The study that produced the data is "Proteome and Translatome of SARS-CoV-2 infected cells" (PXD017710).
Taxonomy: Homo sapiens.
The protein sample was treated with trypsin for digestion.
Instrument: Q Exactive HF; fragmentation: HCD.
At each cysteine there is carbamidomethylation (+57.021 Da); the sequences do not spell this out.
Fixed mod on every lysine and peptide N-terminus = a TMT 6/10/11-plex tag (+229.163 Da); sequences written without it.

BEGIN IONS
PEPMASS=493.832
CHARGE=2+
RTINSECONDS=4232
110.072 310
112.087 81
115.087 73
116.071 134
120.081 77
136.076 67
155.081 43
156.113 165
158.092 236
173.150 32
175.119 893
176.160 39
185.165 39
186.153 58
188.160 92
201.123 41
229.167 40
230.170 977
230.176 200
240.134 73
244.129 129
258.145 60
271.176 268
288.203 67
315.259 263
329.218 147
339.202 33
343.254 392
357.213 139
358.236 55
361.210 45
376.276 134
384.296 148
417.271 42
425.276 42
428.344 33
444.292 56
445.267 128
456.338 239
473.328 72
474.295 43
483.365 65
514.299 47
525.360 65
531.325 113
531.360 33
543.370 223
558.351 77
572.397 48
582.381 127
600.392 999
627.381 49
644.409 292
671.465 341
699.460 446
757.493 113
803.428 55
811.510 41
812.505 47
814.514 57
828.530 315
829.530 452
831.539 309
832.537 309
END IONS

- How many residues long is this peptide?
  It contains 7 residues.

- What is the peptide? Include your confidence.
  ILSGVIR
Conf.: confident

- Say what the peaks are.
  112.087 immonium R-NH3
158.092 y1-NH3
175.119 y1
201.123 int(LS)
230.170 cleaved tag
240.134 int(LSG-H2O)
244.129 int(SGV)
258.145 int(LSG)
271.176 y2-NH3
288.203 y2
315.259 a1
343.254 b1
357.213 int(LSGV)
428.344 a2
444.292 y4
456.338 b2
514.299 y5-NH3
525.360 b3-H2O
531.325 y5
543.370 b3
572.397 a4
582.381 b4-H2O
600.392 b4
627.381 y6-NH3
644.409 y6
671.465 a5
699.460 b5